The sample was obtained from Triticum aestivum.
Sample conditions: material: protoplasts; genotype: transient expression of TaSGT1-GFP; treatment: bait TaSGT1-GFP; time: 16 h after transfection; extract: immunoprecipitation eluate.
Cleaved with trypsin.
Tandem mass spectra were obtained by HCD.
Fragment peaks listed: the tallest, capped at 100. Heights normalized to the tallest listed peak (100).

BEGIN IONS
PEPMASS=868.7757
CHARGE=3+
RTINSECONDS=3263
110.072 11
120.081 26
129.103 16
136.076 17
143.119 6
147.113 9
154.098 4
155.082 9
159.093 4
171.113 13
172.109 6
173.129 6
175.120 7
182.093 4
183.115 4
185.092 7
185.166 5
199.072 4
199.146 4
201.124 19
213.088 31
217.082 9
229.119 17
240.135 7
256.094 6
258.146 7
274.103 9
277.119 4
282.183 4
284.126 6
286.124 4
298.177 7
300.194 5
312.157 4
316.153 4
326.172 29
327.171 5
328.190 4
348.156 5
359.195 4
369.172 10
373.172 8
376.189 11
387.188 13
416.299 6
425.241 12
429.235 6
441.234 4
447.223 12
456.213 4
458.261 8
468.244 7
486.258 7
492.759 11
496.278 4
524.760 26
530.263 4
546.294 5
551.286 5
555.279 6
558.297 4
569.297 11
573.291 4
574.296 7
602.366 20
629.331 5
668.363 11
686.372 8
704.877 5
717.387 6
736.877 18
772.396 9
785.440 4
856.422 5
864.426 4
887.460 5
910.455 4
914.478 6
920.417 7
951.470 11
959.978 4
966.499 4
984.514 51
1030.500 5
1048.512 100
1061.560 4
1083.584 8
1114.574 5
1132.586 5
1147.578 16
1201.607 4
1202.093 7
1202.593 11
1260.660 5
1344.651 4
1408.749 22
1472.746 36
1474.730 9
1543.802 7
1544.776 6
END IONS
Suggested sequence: LGSEVTVVEFAPDIVPSM[Oxidation]DGEIRK
Probability: 99%
PTMs: oxidation on M18
Precursor error: -3.8 ppm
Cleavages seen: 18 of 23
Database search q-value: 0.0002
Order not fixed by the main ion series: L1-G2, T6-V7, P12-D13, G20-E21, I22-R23
Peaks accounted for: 147.113 (y1), 416.299 (y3), 602.366 (y5), 717.387 (y6), 359.195 (y6^2), 864.426 (y7), 951.470 (y8), 1048.512 (y9), 524.760 (y9^2), 1147.578 (y10), 574.296 (y10^2), 1260.660 (y11), 1472.746 (y13), 736.877 (y13^2), 1543.802 (y14), 772.396 (y14^2), 910.455 (y16^2), 959.978 (y17^2), 171.113 (b2), 258.146 (b3), 387.188 (b4), 486.258 (b5), 686.372 (b7), 785.440 (b8), 914.478 (b9), 1061.560 (b10), 1132.586 (b11), 1344.651 (b13), 129.103 (y1-H2O), 887.460 (y8-CH4SO), 984.514 (y9-CH4SO), 1030.500 (y9-H2O), 492.759 (y9-CH4SO^2), 1083.584 (y10-CH4SO), 1408.749 (y13-CH4SO), 704.877 (y13-CH4SO^2), 240.135 (b3-H2O), 369.172 (b4-H2O), 468.244 (b5-H2O), 569.297 (b6-H2O), 668.363 (b7-H2O), 1114.574 (b11-H2O), 143.119 (a2), 458.261 (a5), 173.129 (int. VT-CO), 183.115 (int. VT-H2O), 185.092 (int. PS), 199.072 (int. SE-H2O), 199.146 (int. VV), 201.124 (int. VT), 213.088 (int. PD), 217.082 (int. SE), 229.119 (int. EV), 256.094 (int. GSE-H2O), 274.103 (int. GSE), 277.119 (int. EF), 282.183 (int. VTV-H2O), 284.126 (int. APD), 300.194 (int. VTV), 316.153 (int. SEV), 326.172 (int. PDI), 328.190 (int. VVE), 348.156 (int. EFA), 373.172 (int. GSEV), 376.189 (int. VEF), 425.241 (int. PDIV), 429.235 (int. EVTV), 447.223 (int. VEFA), 120.081 (immonium F)